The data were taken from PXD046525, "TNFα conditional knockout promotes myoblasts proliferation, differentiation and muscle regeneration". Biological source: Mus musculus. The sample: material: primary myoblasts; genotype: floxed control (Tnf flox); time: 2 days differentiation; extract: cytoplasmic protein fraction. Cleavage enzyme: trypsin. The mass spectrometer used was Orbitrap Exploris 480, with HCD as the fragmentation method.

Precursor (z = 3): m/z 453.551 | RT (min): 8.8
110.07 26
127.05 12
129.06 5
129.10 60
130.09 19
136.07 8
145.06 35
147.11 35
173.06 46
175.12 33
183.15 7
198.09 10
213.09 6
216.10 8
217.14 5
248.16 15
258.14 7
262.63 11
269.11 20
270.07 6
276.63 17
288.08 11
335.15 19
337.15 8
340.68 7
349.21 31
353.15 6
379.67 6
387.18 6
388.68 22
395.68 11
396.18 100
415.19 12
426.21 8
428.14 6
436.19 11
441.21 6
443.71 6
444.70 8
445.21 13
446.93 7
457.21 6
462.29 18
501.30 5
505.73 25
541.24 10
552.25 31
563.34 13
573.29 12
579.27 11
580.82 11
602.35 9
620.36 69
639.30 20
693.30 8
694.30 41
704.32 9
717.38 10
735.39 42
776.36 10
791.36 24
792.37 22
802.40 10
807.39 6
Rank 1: REEHLSEEAMK
Chance of being right: 99%
Chemical formula: C55H91N17O21S
Cleavages seen: 7 of 10
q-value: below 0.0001
Protein match: Aftiphilin (Aftph, Q80WT5)
Residues: 887-897
Measured neutral mass: 1357.631 Da
Peak assignments: immonium H (110.07); y1-H2O (129.10); y1-NH3 (130.09); y1 (147.11); b4²⁺ (276.63); y7-NH3²⁺ (395.68); b3 (415.19); b7²⁺ (441.21); b8²⁺ (505.73); b9²⁺ (541.24); b4 (552.25); y6 (694.30); y7 (807.39)
Likely co-fragmented peptide: DGDGTITTK, 2+, precursor 454.22. Ions: b2 (173.06); y2 (248.16); b3 (288.08); y3 (349.21); y4 (462.29); y5 (563.34); y6 (620.36); y7 (735.39)